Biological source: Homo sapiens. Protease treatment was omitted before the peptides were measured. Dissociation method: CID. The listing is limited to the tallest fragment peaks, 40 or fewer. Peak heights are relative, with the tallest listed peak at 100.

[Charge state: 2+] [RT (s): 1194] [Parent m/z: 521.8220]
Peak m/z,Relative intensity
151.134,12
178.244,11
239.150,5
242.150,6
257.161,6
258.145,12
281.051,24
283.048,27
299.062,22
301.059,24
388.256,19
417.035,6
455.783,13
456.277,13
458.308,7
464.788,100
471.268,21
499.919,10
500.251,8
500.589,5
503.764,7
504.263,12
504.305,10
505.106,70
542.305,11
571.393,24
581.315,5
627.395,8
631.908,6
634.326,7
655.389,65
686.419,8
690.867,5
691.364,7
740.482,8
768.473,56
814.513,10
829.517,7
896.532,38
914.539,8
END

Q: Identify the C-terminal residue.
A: K = lysine.

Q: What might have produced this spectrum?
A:
  GRSQLILQK	98%

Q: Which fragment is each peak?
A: [(388.256, "y3"), (829.517, "y7"), (542.305, "b5"), (655.389, "b6"), (768.473, "b7"), (896.532, "b8"), (257.161, "y2-H2O"), (258.145, "y2-NH3"), (627.395, "a6"), (740.482, "a7")]
Looks chimeric with: ARKDIVARL, 2+, precursor 521.33. Ions: y4 458.308, b4 471.268, y5 571.393, y6 686.419, y7 814.513